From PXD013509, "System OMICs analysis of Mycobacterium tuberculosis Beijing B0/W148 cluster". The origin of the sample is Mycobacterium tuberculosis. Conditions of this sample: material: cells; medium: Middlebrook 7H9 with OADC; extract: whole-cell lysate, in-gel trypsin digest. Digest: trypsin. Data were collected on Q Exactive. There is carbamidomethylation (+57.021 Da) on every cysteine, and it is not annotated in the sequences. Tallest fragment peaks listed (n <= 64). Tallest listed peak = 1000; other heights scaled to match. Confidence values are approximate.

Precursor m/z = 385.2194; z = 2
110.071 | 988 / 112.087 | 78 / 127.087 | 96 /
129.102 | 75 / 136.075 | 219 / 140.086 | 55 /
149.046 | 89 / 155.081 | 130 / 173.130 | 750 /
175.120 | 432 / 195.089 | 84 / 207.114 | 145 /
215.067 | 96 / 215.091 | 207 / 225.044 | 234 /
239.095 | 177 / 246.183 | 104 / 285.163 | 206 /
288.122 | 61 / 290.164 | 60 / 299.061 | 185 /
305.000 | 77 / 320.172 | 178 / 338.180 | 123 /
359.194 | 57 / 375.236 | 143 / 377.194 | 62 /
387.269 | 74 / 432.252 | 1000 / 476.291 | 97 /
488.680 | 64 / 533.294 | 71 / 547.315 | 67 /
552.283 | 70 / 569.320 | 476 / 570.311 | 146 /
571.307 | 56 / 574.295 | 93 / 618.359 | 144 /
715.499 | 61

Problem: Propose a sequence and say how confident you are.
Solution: SLHGLSR
Posterior probability: 90%

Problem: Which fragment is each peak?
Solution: 110.071 (H immonium) | 112.087 (R-NH3 immonium) | 173.130 (a2) | 175.120 (y1) | 195.089 (internal-HG) | 285.163 (y5^2+) | 320.172 (b3-H2O) | 338.180 (b3) | 375.236 (y3) | 377.194 (b4-H2O) | 432.252 (y4) | 552.283 (y5-NH3) | 569.320 (y5)